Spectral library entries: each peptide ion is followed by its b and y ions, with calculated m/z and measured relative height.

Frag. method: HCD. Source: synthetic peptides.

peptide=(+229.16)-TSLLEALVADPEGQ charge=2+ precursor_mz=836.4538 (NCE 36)
<pre>
844.498, 1000 "b6"
430.193, 970 "y4"
957.582, 690 "b7"
773.461, 620 "b5"
644.418, 310 "b4"
531.334, 300 "b3"
1056.650, 280 "b8"
1242.714, 270 "b10"
204.098, 210 "y2"
147.076, 140 "y1"
418.250, 120 "b2"
545.220, 110 "y5"
1127.687, 90 "b9"
331.218, 70 "b1"
333.140, 60 "y3"
616.257, 10 "y6"
</pre>

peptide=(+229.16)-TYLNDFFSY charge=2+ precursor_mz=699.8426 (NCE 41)
<pre>
836.435, 1000 "b5"
494.281, 290 "b2"
182.081, 200 "y1"
607.365, 190 "b3"
721.408, 130 "b4"
331.218, 120 "b1"
269.113, 100 "y2"
983.504, 70 "b6"
</pre>

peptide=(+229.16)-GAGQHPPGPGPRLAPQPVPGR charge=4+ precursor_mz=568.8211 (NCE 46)
<pre>
543.309, 1000 "b4"
748.428, 370 "y15^2+"
329.193, 330 "y3"
415.250, 330 "b3"
525.314, 300 "y5"
699.902, 190 "y14^2+"
175.119, 170 "y1"
750.426, 160 "y7"
358.229, 140 "b2"
680.368, 130 "b5"
796.955, 110 "y16^2+"
671.391, 100 "y13^2+"
653.373, 90 "y6"
821.463, 70 "y8"
287.192, 60 "b1"
340.688, 50 "b5^2+"
874.481, 40 "b16^2+"
934.547, 40 "y9"
972.542, 40 "b18^2+"
428.262, 30 "y4"
508.286, 30 "b14^3+"
232.140, 20 "y2"
389.214, 20 "b6^2+"
583.323, 20 "b16^3+"
594.354, 20 "y11^2+"
327.190, 10 "y6^2+"
437.740, 10 "b7^2+"
622.865, 10 "y12^2+"
</pre>

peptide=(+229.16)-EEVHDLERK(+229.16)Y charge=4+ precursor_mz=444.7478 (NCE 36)
<pre>
488.255, 1000 "b2"
526.801, 760 "y6^2+"
587.324, 410 "b3"
469.287, 360 "y5^2+"
595.330, 340 "y7^2+"
359.213, 310 "b1"
397.222, 210 "y7^3+"
420.208, 130 "b5^2+"
539.339, 120 "y2"
348.224, 60 "y3^2+"
362.695, 60 "b4^2+"
412.745, 40 "y4^2+"
709.385, 40 "y9^2+"
182.081, 30 "y1"
644.864, 30 "y8^2+"
430.245, 20 "y8^3+"
476.750, 20 "b6^2+"
724.383, 10 "b4"
839.410, 10 "b5"
1052.594, 10 "y6"
</pre>